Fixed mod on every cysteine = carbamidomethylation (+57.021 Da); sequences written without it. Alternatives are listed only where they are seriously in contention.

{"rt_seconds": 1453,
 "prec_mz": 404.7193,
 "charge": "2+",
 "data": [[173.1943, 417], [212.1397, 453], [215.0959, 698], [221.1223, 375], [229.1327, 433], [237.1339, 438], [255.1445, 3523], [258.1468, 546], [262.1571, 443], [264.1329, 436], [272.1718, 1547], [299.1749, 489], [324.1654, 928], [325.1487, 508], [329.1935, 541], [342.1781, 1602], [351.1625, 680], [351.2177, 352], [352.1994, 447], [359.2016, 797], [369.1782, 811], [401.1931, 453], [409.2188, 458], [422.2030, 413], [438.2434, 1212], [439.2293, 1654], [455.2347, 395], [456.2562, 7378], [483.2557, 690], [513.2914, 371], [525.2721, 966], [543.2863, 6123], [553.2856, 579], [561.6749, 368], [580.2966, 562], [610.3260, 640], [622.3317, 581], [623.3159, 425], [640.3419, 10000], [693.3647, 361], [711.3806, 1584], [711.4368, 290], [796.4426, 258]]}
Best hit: PAPSPSPR (confidence 0.99)
Theoretical neutral mass: 807.4239 Da; Error: +0.2 ppm; Share of listed intensity explained: 74%; Cleavages seen: 6 of 7; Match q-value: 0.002; Termini: one end was not made by the enzyme; Residues the ladder does not order: P7-R8
Explained peaks:
* 272.1718 = y2
* 359.2016 = y3
* 456.2562 = y4
* 543.2863 = y5
* 640.3419 = y6
* 711.3806 = y7
* 255.1445 = y2-NH3
* 342.1781 = y3-NH3
* 438.2434 = y4-H2O
* 439.2293 = y4-NH3
* 525.2721 = y5-H2O
* 622.3317 = y6-H2O
* 623.3159 = y6-NH3
* 693.3647 = y7-H2O
* 369.1782 = internal PSPS

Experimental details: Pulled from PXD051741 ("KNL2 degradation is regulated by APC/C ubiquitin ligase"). The sample material stems from Arabidopsis thaliana. The sample: extract: IgG bead affinity purification, in-gel tryptic digest. The protease used was trypsin. Spectrometer: maXis.